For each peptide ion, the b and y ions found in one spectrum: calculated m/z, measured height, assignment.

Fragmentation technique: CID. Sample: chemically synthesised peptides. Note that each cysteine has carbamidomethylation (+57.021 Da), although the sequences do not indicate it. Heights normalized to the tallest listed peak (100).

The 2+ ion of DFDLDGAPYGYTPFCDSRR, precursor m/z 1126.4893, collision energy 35
331.220 [1] y2
378.130 [1] b3
418.252 [4] y3
491.214 [1] b4
533.279 [1] y4
601.275 [1] y9++
606.241 [1] b5
629.785 [1] y10++
663.262 [1] b6
693.310 [1] y5
711.317 [1] y11++
734.299 [1] b7
759.843 [6] y12++
823.873 [100] y14++
831.352 [1] b8
840.378 [1] y6
937.928 [31] y16++
994.415 [1] b9
1038.479 [1] y8
1039.433 [1] b18++
1051.437 [1] b10
1201.542 [1] y9
1214.500 [1] b11
1258.563 [1] y10
1315.548 [1] b12
1421.627 [1] y11
1518.679 [1] y12
1559.669 [1] b14
1589.717 [1] y13
1646.738 [1] y14
1719.700 [1] b15
1834.726 [1] b16
1921.759 [1] b17

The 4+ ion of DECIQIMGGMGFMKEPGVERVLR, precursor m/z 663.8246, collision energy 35
194.139 [1] y3++
245.077 [27] b2
272.190 [12] y4++
288.203 [6] y2
309.191 [2] y8+++
336.711 [1] y5++
352.205 [3] y9+++
386.245 [4] y6++
387.271 [16] y3
405.107 [100] b3
414.756 [5] y7++
438.583 [6] y11+++
463.283 [30] y8++
487.606 [27] y12+++
506.613 [19] y13+++
518.192 [52] b4
527.804 [14] y9++
543.373 [8] y4
550.294 [23] y14+++
569.301 [56] y15+++
591.851 [23] y10++
646.250 [98] b5
657.372 [1] y11++
672.415 [5] y5
759.334 [78] b6
759.417 [78] y13++
771.484 [18] y6
824.937 [25] y14++
826.726 [14] b22+++
846.421 [14] y22+++
853.447 [15] y15++
864.367 [14] b15++
881.958 [41] y16++
890.375 [30] b7
912.893 [6] b16++
925.558 [22] y8
941.404 [4] b17++
947.396 [45] b8
947.478 [45] y17++
990.938 [3] b18++
1004.020 [8] y18++
1004.418 [16] b9
1054.600 [2] y9
1055.459 [4] b19++
1068.050 [4] y19++
1124.592 [2] y20++
1133.510 [1] b20++
1135.458 [3] b10
1182.695 [2] y10
1183.044 [2] b21++
1192.479 [3] b11
1204.607 [1] y21++
1239.586 [1] b22++
1313.736 [1] y11
1339.548 [1] b12
1470.588 [1] b13
1517.826 [1] y13
1598.683 [1] b14
1705.888 [1] y15

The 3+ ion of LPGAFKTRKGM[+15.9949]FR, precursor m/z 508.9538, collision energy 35
175.119 [6] y1
211.144 [5] b2
235.115 [2] y3++
268.166 [2] b3
322.187 [2] y2
327.673 [1] y5++
339.203 [3] b4
358.211 [1] b7++
436.261 [4] b8++
456.248 [11] y7++
469.223 [2] y3
486.271 [7] b5
500.309 [82] b9++
520.295 [8] y8++
526.244 [3] y4
593.829 [20] y9++
602.337 [1] b11++
614.366 [3] b6
629.348 [23] y10++
654.339 [3] y5
657.859 [100] y11++
675.871 [4] b12++
706.385 [54] y12++
715.414 [3] b7
810.440 [1] y6
871.515 [2] b8
911.488 [1] y7
999.610 [1] b9
1186.651 [1] y9
1257.688 [1] y10

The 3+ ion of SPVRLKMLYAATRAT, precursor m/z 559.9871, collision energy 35
174.106 [1] y3++
185.092 [1] b2
191.103 [1] y2
220.634 [1] b4++
260.148 [1] y5++
277.176 [3] b5++
284.160 [1] b3
341.224 [4] b6++
347.204 [3] y3
377.198 [2] y7++
406.744 [17] b7++
433.740 [2] y8++
440.262 [19] b4
448.251 [20] y4
463.286 [33] b8++
499.260 [3] y9++
519.289 [64] y5
544.818 [24] b9++
553.346 [3] b5
563.308 [1] y10++
580.336 [14] b10++
590.326 [100] y6
615.855 [11] b11++
619.850 [2] y11++
666.379 [2] b12++
681.441 [31] b6
697.900 [4] y12++
744.429 [4] b13++
747.435 [7] y13++
753.389 [76] y7
779.948 [18] b14++
812.481 [11] b7
866.473 [11] y8
925.565 [8] b8
997.514 [5] y9
1088.629 [1] b9
1159.666 [1] b10

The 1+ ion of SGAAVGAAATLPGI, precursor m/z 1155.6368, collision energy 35
386.203 [1] b5
399.260 [1] y4
443.225 [1] b6
500.308 [1] y5
514.262 [3] b7
571.345 [1] y6
585.299 [7] b8
642.382 [1] y7
656.336 [14] b9
713.419 [1] y8
757.384 [16] b10
770.441 [3] y9
869.509 [2] y10
870.468 [100] b11
940.546 [1] y11
967.521 [2] b12
1011.583 [1] y12
1024.542 [3] b13

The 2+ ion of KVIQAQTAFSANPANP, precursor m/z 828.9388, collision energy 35
301.151 [1] y3
341.255 [1] b3
398.203 [11] y4
420.751 [1] b8++
469.313 [2] b4
494.285 [1] b9++
512.246 [3] y5
540.350 [2] b5
573.319 [1] b11++
583.283 [1] y6
630.341 [3] b12++
668.409 [6] b6
670.315 [7] y7
678.867 [2] b13++
769.457 [5] b7
771.407 [100] b15++
817.384 [4] y8
840.494 [11] b8
888.421 [2] y9
987.562 [21] b9
989.469 [3] y10
1074.594 [4] b10
1117.527 [1] y11
1145.631 [13] b11
1188.564 [2] y12
1259.674 [32] b12
1316.623 [3] y13
1356.727 [2] b13
1427.764 [9] b14
1429.707 [1] y14
1541.807 [1] b15

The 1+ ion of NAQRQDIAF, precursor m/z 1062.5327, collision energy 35
314.146 [1] b3
465.234 [1] y4
470.247 [9] b4
593.293 [1] y5
598.306 [3] b5
713.333 [100] b6
749.394 [2] y6
826.417 [15] b7
877.453 [1] y7
897.454 [26] b8
948.490 [3] y8